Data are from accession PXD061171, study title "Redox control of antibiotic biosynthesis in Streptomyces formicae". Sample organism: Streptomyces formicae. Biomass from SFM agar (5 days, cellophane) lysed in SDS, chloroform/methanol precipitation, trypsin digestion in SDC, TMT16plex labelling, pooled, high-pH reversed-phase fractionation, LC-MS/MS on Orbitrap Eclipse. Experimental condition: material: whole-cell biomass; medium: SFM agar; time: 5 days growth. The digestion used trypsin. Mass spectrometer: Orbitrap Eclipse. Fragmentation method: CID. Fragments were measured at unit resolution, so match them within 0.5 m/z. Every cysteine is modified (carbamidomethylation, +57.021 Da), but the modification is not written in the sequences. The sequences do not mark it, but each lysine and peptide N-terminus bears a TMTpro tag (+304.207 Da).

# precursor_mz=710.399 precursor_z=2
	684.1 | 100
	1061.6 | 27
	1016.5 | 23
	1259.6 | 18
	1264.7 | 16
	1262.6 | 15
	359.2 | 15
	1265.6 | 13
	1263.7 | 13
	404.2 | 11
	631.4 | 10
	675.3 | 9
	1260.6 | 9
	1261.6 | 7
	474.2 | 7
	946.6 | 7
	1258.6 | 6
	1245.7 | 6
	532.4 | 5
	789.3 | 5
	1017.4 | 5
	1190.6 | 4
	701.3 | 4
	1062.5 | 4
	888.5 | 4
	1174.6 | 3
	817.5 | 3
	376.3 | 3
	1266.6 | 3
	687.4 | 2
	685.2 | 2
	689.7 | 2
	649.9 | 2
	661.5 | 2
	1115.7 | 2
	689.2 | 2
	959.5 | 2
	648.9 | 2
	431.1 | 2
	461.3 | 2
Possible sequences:
1. VGAVWEDLAR - secure
Modifications: only the fixed ones
Bond coverage: 9 of 9
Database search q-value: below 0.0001
Protein: Dephospho-CoA kinase (coaE, A0A291Q662)
Residues: 186-195
Observed mass: 1418.783 Da
Order taken from the database: none
Assigned peaks: 359.2: y3, 376.3: a1, 404.2: b1, 461.3: b2, 474.2: y4, 532.4: b3, 631.4: b4, 701.3: prec-18^2, 789.3: y6, 817.5: b5, 888.5: y7, 946.6: b6, 959.5: y8, 1016.5: y9, 1017.4: y9+i, 1061.6: b7, 1062.5: b7+i, 1174.6: b8, 1245.7: b9